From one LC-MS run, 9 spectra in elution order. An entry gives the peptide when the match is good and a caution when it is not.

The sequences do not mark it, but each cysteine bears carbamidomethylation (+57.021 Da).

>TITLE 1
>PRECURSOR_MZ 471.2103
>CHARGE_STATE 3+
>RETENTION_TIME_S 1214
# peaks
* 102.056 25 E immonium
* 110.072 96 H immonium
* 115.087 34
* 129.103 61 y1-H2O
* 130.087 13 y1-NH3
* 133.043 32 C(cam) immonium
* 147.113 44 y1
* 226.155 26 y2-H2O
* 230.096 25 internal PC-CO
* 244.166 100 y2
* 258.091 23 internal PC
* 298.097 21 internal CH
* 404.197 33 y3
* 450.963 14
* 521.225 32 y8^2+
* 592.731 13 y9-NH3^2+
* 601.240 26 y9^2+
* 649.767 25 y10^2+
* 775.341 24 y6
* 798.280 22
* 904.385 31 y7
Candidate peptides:
1) LPCHENQECPK	0.99
Mass error: +5.0 ppm | Backbone bonds with an ion: 8 of 10 | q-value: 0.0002 | Source protein: Fibulin-1 (FBLN1, A0A5F5PHD4)

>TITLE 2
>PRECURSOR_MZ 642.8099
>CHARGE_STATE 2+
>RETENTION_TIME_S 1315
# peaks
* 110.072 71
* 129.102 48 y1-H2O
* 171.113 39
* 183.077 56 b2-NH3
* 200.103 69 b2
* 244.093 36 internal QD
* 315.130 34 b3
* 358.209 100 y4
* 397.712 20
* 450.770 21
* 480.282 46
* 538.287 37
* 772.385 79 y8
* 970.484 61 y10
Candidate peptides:
1) AQDPTPSETPGGK	0.90
Mass error: +4.6 ppm | Backbone bonds with an ion: 4 of 12 | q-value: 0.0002 | Source protein: Heme oxygenase 1 (HMOX1, A0A9L0R3K7)

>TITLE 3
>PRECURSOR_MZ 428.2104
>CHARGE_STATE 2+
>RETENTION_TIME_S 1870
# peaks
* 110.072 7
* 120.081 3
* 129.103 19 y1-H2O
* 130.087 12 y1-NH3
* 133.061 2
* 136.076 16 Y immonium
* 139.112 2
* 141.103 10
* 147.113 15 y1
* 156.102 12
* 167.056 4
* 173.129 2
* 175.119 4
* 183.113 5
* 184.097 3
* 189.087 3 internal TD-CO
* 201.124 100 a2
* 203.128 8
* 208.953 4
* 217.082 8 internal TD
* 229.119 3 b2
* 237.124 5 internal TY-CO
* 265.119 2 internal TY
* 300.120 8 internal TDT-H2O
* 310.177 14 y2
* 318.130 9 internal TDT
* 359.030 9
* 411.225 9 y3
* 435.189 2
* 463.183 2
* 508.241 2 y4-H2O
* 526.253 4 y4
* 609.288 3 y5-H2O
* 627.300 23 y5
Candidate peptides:
1) DITDTYK	0.90
Mass error: +4.8 ppm | Backbone bonds with an ion: 5 of 6 | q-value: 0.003 | Source protein: Coagulation factor XIII A chain (F13A1, F6UZI2)

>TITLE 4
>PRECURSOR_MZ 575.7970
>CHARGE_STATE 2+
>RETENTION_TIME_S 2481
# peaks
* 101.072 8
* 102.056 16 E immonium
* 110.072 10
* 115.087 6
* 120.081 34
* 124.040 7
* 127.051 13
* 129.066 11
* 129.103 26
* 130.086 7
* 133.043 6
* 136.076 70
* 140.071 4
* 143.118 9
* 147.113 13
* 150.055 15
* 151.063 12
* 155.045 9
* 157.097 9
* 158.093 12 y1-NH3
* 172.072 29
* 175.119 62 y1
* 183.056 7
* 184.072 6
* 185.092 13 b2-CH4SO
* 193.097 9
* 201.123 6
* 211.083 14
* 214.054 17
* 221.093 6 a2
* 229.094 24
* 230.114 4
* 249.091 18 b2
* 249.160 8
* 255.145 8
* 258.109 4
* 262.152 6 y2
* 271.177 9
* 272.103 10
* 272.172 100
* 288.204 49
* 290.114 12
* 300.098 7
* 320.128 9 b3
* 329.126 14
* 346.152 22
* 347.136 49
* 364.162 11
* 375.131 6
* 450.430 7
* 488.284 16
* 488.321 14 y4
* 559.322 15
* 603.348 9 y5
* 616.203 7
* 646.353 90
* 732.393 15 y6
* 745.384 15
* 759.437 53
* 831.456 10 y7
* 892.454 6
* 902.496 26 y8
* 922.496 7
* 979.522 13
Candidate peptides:
1) TM[+15.9949]AVEDIISR	0.99
Mass error: +8.2 ppm | Backbone bonds with an ion: 7 of 9 | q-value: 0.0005 | Source protein: Complement C8 alpha chain (C8A, A0A5F5PQS3)

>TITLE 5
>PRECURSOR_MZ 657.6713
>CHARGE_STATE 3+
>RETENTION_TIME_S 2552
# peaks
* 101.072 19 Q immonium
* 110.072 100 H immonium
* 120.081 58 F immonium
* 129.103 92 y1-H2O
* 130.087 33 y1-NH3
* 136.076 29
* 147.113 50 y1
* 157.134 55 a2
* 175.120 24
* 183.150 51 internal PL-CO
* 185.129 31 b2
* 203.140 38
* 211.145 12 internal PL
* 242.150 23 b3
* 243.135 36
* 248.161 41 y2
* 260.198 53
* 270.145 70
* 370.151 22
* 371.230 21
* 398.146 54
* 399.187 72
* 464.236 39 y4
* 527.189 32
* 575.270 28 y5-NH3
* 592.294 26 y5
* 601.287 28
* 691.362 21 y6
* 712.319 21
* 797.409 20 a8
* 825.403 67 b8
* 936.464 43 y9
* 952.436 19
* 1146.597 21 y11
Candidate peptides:
1) LAGQNHGFPLGSTVQSETK	0.99
Mass error: +3.2 ppm | Backbone bonds with an ion: 9 of 18 | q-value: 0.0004 | Source protein: Guanylate binding protein family member 6 (GBP6, A0A3Q2LTG3)

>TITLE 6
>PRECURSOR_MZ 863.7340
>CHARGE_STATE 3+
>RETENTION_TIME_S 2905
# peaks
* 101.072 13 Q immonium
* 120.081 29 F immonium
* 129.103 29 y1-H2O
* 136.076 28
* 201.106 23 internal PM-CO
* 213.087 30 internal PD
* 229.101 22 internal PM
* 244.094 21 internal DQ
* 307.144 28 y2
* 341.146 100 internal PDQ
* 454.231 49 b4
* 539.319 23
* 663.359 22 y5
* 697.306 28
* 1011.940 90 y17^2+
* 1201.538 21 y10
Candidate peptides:
1) LPDQLPMTEFSEGDNHDRTVCK	0.60

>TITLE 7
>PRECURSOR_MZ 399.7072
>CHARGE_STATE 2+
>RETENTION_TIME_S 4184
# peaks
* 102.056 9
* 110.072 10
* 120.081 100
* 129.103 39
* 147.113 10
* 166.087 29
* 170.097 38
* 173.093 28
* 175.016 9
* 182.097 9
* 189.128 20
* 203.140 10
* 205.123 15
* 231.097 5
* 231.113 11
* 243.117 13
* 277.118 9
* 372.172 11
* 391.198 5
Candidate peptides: no peptide assigned

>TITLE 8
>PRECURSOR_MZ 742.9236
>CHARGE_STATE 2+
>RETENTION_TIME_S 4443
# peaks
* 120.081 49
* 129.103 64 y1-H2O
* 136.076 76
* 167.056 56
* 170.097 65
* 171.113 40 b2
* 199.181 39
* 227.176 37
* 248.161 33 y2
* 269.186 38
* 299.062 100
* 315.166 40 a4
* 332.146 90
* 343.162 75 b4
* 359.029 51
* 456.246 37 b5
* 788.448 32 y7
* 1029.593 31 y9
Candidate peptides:
1) LGGDLLQALNEITK	0.90
Mass error: +5.4 ppm | Backbone bonds with an ion: 5 of 13 | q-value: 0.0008 | Source protein: Integrin beta (ITGB2, A0A5F5PT22)

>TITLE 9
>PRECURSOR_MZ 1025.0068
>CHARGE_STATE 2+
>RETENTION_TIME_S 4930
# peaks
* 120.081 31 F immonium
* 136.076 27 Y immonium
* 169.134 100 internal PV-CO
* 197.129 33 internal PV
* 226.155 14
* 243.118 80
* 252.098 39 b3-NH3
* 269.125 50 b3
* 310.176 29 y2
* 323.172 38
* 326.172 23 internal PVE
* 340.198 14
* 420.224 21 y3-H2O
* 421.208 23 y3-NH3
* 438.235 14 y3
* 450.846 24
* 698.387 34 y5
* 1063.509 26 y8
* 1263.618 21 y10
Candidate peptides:
1) NGPVEAAFTVYSDFLQYK	0.90
Mass error: +4.8 ppm | Backbone bonds with an ion: 6 of 17 | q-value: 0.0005

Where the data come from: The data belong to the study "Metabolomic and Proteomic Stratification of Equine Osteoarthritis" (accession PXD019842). Sample species: Equus caballus. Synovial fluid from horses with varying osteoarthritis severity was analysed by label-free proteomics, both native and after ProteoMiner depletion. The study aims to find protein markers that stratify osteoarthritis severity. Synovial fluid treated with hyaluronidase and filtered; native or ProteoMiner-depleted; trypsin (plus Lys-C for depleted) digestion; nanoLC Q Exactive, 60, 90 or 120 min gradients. Experimental condition: material: synovial fluid; extract: ProteoMiner depleted. The digestion used trypsin. Spectra were acquired on Q Exactive.